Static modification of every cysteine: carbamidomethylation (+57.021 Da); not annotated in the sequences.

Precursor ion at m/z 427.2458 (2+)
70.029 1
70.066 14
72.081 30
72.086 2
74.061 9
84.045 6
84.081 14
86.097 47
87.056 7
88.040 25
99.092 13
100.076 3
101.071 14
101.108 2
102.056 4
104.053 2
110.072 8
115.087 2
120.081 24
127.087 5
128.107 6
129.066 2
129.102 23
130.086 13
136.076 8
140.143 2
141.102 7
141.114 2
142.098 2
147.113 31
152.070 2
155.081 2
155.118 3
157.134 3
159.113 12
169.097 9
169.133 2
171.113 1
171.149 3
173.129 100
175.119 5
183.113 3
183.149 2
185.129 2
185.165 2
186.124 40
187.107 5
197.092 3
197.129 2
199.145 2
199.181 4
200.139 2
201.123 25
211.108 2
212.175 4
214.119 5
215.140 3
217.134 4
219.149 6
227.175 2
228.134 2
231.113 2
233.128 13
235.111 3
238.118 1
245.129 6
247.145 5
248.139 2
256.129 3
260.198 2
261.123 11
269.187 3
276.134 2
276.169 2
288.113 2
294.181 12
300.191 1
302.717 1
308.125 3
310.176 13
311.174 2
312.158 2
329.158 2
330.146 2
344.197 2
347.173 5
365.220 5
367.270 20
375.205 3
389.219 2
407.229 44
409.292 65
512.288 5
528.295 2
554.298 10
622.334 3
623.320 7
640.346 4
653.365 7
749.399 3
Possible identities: {"TVVFPYK": "95%"}
Modified residues: none
Calculated mass: 852.4745 Da
From protein: Hypoxia up-regulated protein 1 (CELE_T14G8.3, Q22515)
Peak annotations: 70.066 -> Imm-P, 72.081 -> Imm-V, 74.061 -> a1, 84.081 -> Imm-K-17, 101.108 -> Imm-K, 120.081 -> Imm-F, 129.102 -> y1-18, 130.086 -> y1-17, 136.076 -> Imm-Y, 147.113 -> y1, 173.129 -> a2, 183.113 -> b2-18, 201.123 -> b2, 300.191 -> b3, 310.176 -> y2, 344.197 -> int(VFP), 389.219 -> y3-18, 407.229 -> y3, 554.298 -> y4, 653.365 -> y5

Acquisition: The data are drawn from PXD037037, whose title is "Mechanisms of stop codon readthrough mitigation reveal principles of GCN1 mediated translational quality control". Species listed for the study: Caenorhabditis elegans and Homo sapiens. Digestion of the proteins employed trypsin. Peptides were fragmented with HCD and the spectra were recorded on Q Exactive HF.